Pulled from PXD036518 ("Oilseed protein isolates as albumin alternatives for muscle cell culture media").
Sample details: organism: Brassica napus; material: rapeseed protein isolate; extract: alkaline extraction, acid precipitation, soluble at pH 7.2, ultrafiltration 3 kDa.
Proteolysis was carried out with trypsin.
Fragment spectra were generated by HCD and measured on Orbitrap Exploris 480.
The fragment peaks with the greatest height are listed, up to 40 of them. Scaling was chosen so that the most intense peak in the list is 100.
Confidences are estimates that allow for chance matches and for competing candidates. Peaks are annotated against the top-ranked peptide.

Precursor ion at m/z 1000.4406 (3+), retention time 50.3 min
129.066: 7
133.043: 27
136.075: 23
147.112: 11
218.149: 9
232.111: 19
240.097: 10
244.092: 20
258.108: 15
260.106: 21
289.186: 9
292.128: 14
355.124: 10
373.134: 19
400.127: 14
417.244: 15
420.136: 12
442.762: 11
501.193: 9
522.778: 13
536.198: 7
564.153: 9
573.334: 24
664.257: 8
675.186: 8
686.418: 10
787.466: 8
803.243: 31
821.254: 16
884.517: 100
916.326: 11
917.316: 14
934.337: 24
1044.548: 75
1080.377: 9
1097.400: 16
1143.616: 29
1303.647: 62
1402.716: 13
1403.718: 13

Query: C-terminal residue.
Lysine, symbol K.

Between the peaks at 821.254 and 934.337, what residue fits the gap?
The gap equals 113.083 and corresponds to leucine or isoleucine (L/I), which has a residue mass of 113.084.

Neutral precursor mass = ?
2998.300 Da; that is (m/z − 1.00728) times 3.

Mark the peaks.
ion	m/z
y1	147.112
y2	218.149
y3	289.186
y4	417.244
y5	573.334
y6	686.418
y7	787.466
y8	884.517
y8++	442.762
y9	1044.548
y9++	522.778
y10	1143.616
y11	1303.647
y12	1402.716
b2	258.108
b6	821.254
b7	934.337
b8	1097.400
b2-H2O	240.097
b3-H2O	400.127
b5-NH3	675.186
b6-H2O	803.243
b7-H2O	916.326
b7-NH3	917.316
b8-NH3	1080.377
int VC(+57.02)-CO	232.111
int NE	244.092
int VC(+57.02)	260.106
int YQ	292.128
int QED-H2O	355.124
int QED	373.134
int C(+57.02)VC(+57.02)	420.136
int QEDQ	501.193
int YQED	536.198
int C(+57.02)C(+57.02)NE	564.153
imm(C(cam))	133.043
imm(Y)	136.075
y12 M+1	1403.718

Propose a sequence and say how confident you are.
#1 EQC(+57.02)C(+57.02)NELYQEDQVC(+57.02)VC(+57.02)PTLK(+27.99)QAAK (good)

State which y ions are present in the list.
y1, y2, y3, y4, y5, y6, y7, y8, y9, y10, y11 and y12.

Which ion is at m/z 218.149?
The peak at m/z 218.149 comes from y2, that is, the last 2 residues (AK), charge 1+.